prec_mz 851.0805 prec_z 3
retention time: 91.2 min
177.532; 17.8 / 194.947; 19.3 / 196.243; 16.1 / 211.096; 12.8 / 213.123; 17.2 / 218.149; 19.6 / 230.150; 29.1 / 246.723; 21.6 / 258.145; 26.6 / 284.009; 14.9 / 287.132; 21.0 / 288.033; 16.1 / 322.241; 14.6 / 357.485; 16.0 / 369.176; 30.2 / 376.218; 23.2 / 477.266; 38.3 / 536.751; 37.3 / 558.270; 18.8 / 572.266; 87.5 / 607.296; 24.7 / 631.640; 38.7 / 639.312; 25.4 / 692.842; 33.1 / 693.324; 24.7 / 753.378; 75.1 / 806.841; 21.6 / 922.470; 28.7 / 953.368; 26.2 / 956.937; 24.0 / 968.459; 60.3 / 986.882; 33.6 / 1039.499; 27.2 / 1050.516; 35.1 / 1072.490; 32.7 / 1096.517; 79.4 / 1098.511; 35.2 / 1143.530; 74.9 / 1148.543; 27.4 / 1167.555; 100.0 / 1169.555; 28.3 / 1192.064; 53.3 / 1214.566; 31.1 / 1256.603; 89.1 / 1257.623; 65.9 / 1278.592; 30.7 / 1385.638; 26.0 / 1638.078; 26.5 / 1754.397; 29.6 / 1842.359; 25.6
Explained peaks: 218.15 = y2 | 376.22 = y4 | 477.27 = y5 | 753.38 = y7 | 968.46 = y9 | 1039.50 = y10 | 1096.52 = y11 | 1167.56 = y12 | 258.15 = b2 | 1072.49 = b9 | 536.75 = b9++ | 1143.53 = b10 | 572.27 = b10++ | 1256.60 = b11 | 692.84 = b12++ | 1278.59 = y13-NH3 | 639.31 = y13-H2O++ | 369.18 = b3-H2O | 230.15 = a2 | 287.13 = int. ASQ
Potential peptides:
1) (+57.02)-LSELDDRADALQAGASQFETSAAK 0.45
Measured neutral mass: 2550.220 Da

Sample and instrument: organism=Mus musculus. Retinal proteomes of inherited retinal degeneration mouse models were compared with age- and sex-matched wild-type mice to find shared disease pathways and possible drug targets in retinitis pigmentosa. This set holds the rd10 cohort reared in darkness to postnatal day 28, then moved to cyclic light and sampled at postnatal day 38, with 6 rd10 and 6 wild-type retinas analysed by data-dependent acquisition. Sample conditions: material: retina; genotype: Pde6b rd10 homozygous; health: retinitis pigmentosa model; time: postnatal day 38; setting: dark rearing to postnatal day 28, then cyclic light rearing for 9 days; sex: male. The protease used was trypsin. Instrument = Q Exactive; fragmentation = HCD.